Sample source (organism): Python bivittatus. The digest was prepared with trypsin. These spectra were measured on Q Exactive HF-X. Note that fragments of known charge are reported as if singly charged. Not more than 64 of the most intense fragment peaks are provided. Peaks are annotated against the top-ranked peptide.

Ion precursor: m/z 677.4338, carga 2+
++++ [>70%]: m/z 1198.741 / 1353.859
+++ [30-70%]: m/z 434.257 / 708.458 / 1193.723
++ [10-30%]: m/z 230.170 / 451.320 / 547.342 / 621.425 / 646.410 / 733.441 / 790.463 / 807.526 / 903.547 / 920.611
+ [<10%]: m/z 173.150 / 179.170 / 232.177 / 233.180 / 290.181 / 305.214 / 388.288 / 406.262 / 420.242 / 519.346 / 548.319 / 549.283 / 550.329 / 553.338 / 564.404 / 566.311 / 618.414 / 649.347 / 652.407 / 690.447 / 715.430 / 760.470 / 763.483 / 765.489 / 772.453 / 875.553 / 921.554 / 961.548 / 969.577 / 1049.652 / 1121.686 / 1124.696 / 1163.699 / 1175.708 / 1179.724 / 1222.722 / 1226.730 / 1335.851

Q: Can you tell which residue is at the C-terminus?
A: K, that is, lysine.

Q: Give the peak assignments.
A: [(305.21, "whole tag"), (406.26, "a1"), (434.26, "b1"), (451.32, "y1"), (519.35, "a2"), (547.34, "b2"), (564.40, "y2"), (618.41, "a3"), (621.43, "y3"), (646.41, "b3"), (690.45, "y4-H2O"), (708.46, "y4"), (715.43, "b4-H2O"), (733.44, "b4"), (772.45, "b5-H2O"), (790.46, "b5"), (807.53, "y5"), (875.55, "a6"), (903.55, "b6"), (920.61, "y6"), (1353.86, "p")]

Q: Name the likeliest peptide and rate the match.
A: [+304.2071]-EIVSGLK[+304.2071]
Estimated confidence: near certain, 99%
Other contenders: n/a